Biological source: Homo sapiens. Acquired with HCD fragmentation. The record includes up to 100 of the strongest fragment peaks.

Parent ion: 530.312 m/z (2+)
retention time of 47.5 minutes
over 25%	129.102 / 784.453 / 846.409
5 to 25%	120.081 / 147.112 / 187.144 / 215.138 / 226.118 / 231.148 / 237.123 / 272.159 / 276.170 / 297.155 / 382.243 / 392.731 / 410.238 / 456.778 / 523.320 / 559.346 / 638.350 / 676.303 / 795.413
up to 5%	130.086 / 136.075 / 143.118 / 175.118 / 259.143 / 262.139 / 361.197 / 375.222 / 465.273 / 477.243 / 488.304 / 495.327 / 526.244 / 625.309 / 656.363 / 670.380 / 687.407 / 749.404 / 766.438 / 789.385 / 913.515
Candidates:
* FKPQALLDK, 99%
Formula: C50H82N12O13; Calculated mass: 1058.6124 Da; Protein: Fermitin family homolog 2 (FERMT2, Q96AC1); Neutral mass: 1058.609 Da
Peak assignments: imm F = 120.081, y1-H2O+ = 129.102, y1-NH3+ = 130.086, y1+ = 147.112, internal PQ = 226.118, b2-NH3+ = 259.143, y2+ = 262.139, b2+ = 276.170, internal PQA = 297.155, y3+ = 375.222, y7++ = 392.731, internal PQAL = 410.238, y8++ = 456.778, y4+ = 488.304, internal PQALL = 523.320, y5+ = 559.346, internal PQALLD = 638.350, y6-NH3+ = 670.380, y6+ = 687.407, y7-H2O+ = 766.438, y7+ = 784.453, b8+ = 913.515